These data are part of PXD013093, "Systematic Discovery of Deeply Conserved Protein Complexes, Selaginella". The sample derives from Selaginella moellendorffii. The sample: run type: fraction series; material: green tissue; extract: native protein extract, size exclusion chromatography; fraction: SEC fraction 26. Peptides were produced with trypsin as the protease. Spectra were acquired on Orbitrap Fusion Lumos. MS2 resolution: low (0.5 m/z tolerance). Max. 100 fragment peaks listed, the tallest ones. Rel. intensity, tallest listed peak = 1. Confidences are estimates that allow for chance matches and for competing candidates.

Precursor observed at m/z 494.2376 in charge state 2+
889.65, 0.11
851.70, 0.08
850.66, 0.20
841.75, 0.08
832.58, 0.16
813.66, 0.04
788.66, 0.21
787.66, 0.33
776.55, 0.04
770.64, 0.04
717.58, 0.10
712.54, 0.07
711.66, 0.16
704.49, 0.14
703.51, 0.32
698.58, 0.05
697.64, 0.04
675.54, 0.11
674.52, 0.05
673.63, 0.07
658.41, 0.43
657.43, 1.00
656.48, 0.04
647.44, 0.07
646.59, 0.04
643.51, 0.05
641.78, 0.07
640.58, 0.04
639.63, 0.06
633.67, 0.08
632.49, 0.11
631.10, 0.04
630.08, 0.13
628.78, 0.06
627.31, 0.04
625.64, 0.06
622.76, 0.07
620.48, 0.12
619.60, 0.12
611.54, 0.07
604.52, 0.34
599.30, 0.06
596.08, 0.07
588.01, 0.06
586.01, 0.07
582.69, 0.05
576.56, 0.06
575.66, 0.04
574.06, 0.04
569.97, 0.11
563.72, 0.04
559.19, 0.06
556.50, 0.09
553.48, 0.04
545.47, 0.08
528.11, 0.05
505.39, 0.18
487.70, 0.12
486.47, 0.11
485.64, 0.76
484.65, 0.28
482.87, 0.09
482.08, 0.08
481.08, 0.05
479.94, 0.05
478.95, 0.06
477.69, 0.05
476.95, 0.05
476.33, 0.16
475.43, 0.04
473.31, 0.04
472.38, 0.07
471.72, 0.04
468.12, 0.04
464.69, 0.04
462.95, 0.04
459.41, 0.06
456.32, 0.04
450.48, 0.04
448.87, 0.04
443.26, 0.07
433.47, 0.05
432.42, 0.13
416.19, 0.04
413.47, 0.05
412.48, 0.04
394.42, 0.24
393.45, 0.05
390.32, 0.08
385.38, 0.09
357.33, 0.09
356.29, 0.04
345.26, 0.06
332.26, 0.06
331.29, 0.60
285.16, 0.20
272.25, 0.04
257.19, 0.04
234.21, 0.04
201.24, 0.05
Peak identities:
y2+ 234.21
y3+ 331.29
y5+ 632.49
y6+ 703.51
y7+ 850.66
b2+ 285.16
b3+ 356.29
b5+ 657.43
prec-H2O++ 485.64
b5+ iso1 658.41
y6+ iso1 704.49
y7+ iso1 851.70
Top candidate: HFAWDPSK, firm
Mods: none | Molecular formula: C47H62N12O12 | Theoretical neutral mass: 986.4610 Da | Mass error: -0.4 ppm | Matched intensity: 36% | Backbone bonds with an ion: 5 of 7 | Residues the ladder does not order: W4-D5, S7-K8